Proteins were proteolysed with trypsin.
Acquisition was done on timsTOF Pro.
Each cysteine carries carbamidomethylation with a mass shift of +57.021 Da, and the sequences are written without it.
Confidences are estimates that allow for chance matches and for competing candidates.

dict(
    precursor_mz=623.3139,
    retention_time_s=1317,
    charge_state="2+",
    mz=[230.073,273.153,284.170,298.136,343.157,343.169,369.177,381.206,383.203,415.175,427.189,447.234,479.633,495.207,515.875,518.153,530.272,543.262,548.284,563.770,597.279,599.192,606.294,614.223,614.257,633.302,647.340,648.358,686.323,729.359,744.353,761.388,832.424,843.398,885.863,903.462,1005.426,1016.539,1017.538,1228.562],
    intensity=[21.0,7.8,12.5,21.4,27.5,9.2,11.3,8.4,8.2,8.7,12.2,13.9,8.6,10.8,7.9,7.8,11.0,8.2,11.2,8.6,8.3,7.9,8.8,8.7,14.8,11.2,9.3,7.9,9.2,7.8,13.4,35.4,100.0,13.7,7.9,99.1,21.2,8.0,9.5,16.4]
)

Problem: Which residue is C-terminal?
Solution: Lysine [K].

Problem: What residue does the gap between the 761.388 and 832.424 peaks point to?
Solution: The residue matching the gap of 71.036 is alanine (A), residue mass 71.037.

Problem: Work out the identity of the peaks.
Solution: y2 at 284.170 | y3 at 447.234 | y4 at 548.284 | y5 at 647.340 | y6 at 761.388 | y6^2 at 381.206 | y7 at 832.424 | y8 at 903.462 | y9 at 1016.539 | b2 at 230.073 | b3 at 343.157 | y4-H2O at 530.272 | y6-NH3 at 744.353 | y9 M+1 at 1017.538

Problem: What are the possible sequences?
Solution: DNLAANVTYHK
Match probability: 0.99

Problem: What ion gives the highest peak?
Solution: Peak m/z 832.424 -> y7: the last 7 residues (ANVTYHK), charge 1+.

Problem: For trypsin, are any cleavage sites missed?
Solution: No, none.

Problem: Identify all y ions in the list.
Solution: y2, y3, y4, y5, y6, y7, y8 and y9.

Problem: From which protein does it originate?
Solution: Fibronectin type-III domain-containing protein (A0A8C9YED0, Sander lucioperca), residues 131 to 141 (other genes whose proteins hold it: 2).